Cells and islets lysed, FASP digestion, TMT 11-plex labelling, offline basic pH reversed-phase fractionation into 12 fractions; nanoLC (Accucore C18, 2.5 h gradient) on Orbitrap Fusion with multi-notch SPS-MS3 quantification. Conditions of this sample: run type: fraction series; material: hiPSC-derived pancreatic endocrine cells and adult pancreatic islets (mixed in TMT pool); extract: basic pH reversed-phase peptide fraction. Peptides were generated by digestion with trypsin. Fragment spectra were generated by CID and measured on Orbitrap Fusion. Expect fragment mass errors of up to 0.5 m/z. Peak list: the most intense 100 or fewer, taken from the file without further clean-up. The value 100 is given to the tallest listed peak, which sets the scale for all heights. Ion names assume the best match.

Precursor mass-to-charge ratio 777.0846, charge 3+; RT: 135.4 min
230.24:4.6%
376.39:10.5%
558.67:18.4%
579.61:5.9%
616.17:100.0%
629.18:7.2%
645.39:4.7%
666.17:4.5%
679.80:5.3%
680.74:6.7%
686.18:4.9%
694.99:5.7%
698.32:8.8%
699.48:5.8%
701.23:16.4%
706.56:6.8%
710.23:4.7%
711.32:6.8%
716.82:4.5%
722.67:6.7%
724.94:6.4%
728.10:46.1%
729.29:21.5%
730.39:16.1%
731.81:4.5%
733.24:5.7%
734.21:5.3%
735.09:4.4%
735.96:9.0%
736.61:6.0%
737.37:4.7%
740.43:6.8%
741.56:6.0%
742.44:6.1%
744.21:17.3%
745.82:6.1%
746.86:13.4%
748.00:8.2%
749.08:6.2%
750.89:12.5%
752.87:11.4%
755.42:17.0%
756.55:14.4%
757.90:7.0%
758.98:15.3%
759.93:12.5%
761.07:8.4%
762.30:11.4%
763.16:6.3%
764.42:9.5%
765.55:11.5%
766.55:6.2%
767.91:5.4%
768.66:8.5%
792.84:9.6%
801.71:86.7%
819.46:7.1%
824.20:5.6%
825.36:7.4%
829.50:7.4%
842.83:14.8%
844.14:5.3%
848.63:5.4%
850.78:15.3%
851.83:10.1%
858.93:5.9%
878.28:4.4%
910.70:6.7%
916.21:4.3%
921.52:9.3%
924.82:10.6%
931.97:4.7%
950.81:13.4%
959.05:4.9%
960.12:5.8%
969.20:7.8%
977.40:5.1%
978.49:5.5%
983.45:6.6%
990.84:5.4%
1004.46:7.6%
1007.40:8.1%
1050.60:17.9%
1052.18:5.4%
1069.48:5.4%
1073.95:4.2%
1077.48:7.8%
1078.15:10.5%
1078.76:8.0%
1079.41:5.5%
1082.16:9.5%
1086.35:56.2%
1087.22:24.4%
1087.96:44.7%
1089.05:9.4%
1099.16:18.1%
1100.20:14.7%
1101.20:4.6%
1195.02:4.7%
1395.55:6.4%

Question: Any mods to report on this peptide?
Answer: Yes, it bears a TMT 6/10/11-plex tag on the N-terminus, a TMT 6/10/11-plex tag on K6 and carbamidomethylation on C13.

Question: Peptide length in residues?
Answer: The peptide has 15 residues.

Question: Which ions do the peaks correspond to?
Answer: 629.18 is y4, 728.10 is y5, 950.81 is y13²⁺, 1007.40 is y14²⁺, 645.39 is b4, 558.67 is b6²⁺, 616.17 is b7²⁺, 744.21 is b9²⁺, 801.71 is b10²⁺, 850.78 is b11²⁺, 924.82 is b12²⁺, 1078.15 is b14²⁺, 711.32 is y5-NH3, 825.36 is y6-H2O, 740.43 is b5-H2O, 729.29 is y5 13C

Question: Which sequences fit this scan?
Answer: [+229.1629]-SISQLK[+229.1629]DQQDVFC[+57.0215]FR [99%]

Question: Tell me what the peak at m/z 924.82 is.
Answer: The annotation at m/z 924.82 is b12²⁺, which stands for the first 12 residues (SISQLKDQQDVF), charge 2+.

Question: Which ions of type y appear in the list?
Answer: y4, y5, y13 and y14.

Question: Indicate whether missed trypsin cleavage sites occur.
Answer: Missed cleavages: 1; C-terminal to K6.